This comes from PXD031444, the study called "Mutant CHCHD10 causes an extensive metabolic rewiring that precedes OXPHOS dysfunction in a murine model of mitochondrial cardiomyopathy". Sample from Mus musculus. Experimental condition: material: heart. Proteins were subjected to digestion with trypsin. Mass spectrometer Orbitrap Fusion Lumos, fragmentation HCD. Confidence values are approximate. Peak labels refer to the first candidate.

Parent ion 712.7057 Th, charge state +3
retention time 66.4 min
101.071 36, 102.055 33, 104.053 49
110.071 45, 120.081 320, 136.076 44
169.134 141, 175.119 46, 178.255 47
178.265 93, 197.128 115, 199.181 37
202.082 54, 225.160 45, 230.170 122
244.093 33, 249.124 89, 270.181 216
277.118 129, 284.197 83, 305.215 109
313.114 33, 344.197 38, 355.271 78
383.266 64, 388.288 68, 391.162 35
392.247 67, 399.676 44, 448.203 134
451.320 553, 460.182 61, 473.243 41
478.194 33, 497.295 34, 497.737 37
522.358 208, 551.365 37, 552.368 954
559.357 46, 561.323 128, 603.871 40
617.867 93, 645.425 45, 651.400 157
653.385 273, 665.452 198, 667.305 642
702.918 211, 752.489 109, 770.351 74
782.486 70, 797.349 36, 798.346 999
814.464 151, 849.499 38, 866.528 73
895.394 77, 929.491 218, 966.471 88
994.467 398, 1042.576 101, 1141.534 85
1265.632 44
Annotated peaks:
  102.055 immonium E
  104.053 immonium M
  120.081 immonium F
  169.134 internal PV-CO
  197.128 internal PV
  202.082 internal NS
  244.093 internal EN
  249.124 internal FE-CO
  277.118 internal FE
  305.215 intact tag
  344.197 internal PVF
  391.162 internal FEN
  392.247 b1
  451.320 y1
  473.243 internal PVFE
  478.194 internal FENS
  552.368 y2
  665.452 y3
  667.305 b3
  752.489 y4
  770.351 a4
  798.346 b4
  849.499 y5-NH3
  866.528 y5
  895.394 b5
  966.471 a6
  994.467 b6
  1141.534 b7
Possible sequences: {"[TMTpro]-SC[Carbamidomethyl]DMPVFENSITK[TMTpro]": "99%"}
Formula: C80[13C]14H152N18[15N]4O29S2
Precursor mass error: +3.0 ppm
Explained intensity: 63%
Bonds covered: 11 of 12
Precursor neutral mass: 2135.095 Da
Order not fixed by the main ion series: C2-D3